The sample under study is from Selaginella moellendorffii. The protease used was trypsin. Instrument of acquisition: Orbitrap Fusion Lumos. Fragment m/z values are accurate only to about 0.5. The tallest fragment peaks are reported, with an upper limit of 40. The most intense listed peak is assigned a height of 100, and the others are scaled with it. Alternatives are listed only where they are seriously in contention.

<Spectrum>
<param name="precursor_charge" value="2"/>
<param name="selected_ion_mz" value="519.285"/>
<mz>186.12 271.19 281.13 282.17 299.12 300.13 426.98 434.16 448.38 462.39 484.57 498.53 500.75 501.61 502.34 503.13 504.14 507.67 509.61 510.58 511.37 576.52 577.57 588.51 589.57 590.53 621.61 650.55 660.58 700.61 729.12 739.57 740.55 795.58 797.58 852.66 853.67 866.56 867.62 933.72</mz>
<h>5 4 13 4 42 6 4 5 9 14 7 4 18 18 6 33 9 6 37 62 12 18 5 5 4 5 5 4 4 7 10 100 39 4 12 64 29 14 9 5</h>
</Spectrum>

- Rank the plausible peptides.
  NALYQSTIK (near certain)

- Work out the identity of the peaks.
  - 739.57: y6
- 852.66: y7
- 510.58: precursor-H2O(2+)
- 299.12: b3
- 740.55: y6 iso1
- 853.67: y7 iso1
- 576.52: y5
- 462.39: b4
- 448.38: y4
- 577.57: y5 iso1
- 590.53: b5
- 186.12: b2
- 426.98: y7(2+)
- 660.58: b6-NH3
- 271.19: a3